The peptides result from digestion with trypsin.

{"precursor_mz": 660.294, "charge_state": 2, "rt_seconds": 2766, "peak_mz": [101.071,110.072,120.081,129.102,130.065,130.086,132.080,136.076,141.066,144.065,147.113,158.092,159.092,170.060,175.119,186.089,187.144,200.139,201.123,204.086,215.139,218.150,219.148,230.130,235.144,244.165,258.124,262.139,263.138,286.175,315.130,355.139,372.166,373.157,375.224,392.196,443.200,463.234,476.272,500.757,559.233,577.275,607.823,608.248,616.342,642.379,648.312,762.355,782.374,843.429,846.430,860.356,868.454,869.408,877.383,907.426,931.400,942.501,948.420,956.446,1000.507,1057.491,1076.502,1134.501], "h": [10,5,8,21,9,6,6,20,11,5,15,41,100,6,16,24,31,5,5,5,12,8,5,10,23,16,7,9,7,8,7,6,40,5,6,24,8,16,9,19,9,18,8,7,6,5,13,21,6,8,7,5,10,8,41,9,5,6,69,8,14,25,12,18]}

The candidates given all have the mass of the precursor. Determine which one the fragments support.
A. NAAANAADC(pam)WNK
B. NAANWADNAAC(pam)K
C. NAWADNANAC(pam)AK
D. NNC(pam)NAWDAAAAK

NAWADNANAC(pam)AK, option C. The b and y ions that match come to 3 for A, 6 for B, 13 for C and 2 for D.

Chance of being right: 0.90
Ions assigned: 147.113 is y1, 218.150 is y2, 392.196 is y3, 463.234 is y4, 577.275 is y5, 648.312 is y6, 762.355 is y7, 877.383 is y8, 948.420 is y9, 1134.501 is y10, 186.089 is b2, 372.166 is b3, 443.200 is b4, 129.102 is y1-H2O, 130.086 is y1-NH3, 200.139 is y2-H2O, 201.123 is y2-NH3, 860.356 is y8-NH3, 931.400 is y9-NH3, 355.139 is b3-NH3, 158.092 is a2, 230.130 is internal-AW-CO, 258.124 is internal-AW, 159.092 is immonium W